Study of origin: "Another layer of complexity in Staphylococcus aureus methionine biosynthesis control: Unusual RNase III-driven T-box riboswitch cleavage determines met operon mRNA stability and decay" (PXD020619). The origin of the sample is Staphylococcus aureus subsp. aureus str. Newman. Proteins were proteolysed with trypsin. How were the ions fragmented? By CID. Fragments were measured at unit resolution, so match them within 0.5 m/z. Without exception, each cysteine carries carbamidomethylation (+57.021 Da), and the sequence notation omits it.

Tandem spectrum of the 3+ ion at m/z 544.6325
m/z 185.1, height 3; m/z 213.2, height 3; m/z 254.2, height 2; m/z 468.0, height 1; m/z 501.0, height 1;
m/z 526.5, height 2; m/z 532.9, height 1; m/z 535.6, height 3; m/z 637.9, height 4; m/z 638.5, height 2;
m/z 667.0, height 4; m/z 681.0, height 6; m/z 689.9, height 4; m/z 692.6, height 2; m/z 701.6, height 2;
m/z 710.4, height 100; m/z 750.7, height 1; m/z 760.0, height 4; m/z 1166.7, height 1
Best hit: IVSGGTDNHLVAVDVK[+8.0142] (confidence 90%)
Error: -0.8 ppm | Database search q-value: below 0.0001 | Organism: Staphylococcus aureus | Neutral mass: 1630.876 Da
Peak labels:
254.2 → y2
667.0 → y13^2
710.4 → y14^2
760.0 → y15^2
213.2 → b2
689.9 → b14^2
701.6 → y14-H2O^2
681.0 → b14-H2O^2